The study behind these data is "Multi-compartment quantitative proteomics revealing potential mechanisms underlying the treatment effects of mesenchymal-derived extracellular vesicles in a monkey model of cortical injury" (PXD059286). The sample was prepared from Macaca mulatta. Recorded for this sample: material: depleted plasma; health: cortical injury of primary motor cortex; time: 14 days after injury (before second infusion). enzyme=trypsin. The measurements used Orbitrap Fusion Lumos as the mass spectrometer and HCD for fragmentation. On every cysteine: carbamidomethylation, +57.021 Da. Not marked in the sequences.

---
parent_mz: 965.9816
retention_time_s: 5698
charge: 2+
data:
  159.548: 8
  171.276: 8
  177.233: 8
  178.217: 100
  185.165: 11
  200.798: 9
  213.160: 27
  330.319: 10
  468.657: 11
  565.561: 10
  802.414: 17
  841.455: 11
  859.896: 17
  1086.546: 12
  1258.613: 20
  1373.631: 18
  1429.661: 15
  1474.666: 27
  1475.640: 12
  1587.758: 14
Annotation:
- y7, 802.414
- y10, 1086.546
- y12, 1258.613
- y13, 1373.631
- y14, 1474.666
- y15, 1587.758
- y16^2, 859.896
- b2, 213.160
- a2, 185.165
Putative peptide: VIMLTDGDANVGESRPEK (prob. 90%)
Modified residues: none
Formula: C80H135N23O30S
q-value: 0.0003
Observed mass: 1929.949 Da
Specificity: one end was not made by the enzyme